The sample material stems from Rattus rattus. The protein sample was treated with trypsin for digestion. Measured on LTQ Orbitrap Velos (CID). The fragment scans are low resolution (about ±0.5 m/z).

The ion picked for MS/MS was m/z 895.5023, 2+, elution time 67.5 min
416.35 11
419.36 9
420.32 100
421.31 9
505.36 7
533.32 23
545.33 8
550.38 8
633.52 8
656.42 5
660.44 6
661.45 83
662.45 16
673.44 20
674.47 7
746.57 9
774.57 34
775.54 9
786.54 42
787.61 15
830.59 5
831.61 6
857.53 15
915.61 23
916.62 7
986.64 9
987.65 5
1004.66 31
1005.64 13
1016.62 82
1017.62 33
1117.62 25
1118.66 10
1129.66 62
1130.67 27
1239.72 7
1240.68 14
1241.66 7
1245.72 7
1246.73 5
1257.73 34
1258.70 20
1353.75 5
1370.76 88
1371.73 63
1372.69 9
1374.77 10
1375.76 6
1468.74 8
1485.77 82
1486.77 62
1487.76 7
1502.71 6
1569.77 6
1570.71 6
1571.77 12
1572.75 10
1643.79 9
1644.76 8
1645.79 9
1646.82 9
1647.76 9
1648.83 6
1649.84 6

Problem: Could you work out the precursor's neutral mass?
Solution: 1788.990 Da, where the mass equals 2 times (m/z − 1.00728).

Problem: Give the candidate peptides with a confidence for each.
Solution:
  [iTRAQ8plex]-DLQITEIQEQLR (confidence 0.99)

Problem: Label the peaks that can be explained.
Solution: {"y_3": 416.35, "b_1": 420.32, "b_1 13C": 421.31, "a_2": 505.36, "b_2": 533.32, "y_4": 545.33, "a_3": 633.52, "y_5-NH3": 656.42, "b_3": 661.45, "b_3 13C": 662.45, "y_5": 673.44, "y_5 13C": 674.47, "a_4": 746.57, "b_4": 774.57, "b_4 13C": 775.54, "y_6": 786.54, "y_6 13C": 787.61, "b_5-H2O": 857.53, "y_7": 915.61, "y_7 13C": 916.62, "b_6-H2O": 986.64, "b_6": 1004.66, "b_6 13C": 1005.64, "y_8": 1016.62, "y_8 13C": 1017.62, "b_7": 1117.62, "b_7 13C": 1118.66, "y_9": 1129.66, "y_9 13C": 1130.67, "y_10-H2O": 1239.72, "y_10-NH3": 1240.68, "y_10-NH3 13C": 1241.66, "b_8": 1245.72, "b_8 13C": 1246.73, "y_10": 1257.73, "y_10 13C": 1258.70, "y_11-NH3": 1353.75, "y_11": 1370.76, "y_11 13C": 1371.73, "b_9": 1374.77, "b_9 13C": 1375.76}